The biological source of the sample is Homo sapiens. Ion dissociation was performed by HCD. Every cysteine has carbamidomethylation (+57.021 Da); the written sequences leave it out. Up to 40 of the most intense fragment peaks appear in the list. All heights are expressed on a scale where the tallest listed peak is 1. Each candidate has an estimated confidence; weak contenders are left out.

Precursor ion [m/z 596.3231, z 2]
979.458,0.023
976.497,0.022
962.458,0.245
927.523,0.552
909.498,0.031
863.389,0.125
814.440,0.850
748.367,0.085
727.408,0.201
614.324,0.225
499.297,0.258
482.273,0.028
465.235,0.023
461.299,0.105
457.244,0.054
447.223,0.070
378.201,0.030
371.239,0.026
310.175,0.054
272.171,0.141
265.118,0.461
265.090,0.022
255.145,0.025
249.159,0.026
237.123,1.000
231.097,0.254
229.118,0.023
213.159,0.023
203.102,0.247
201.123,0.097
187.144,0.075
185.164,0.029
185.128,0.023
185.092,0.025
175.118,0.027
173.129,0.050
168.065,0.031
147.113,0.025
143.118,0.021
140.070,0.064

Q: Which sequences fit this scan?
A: TYISIDQVPR (99%)

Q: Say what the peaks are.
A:
175.118 → y_1
272.171 → y_2
371.239 → y_3
499.297 → y_4
614.324 → y_5
727.408 → y_6
814.440 → y_7
927.523 → y_8
265.118 → b_2
378.201 → b_3
465.235 → b_4
255.145 → y_2-NH3
482.273 → y_4-NH3
447.223 → b_4-H2O
237.123 → a_2
173.129 → int IS-CO
201.123 → int IS
229.118 → int ID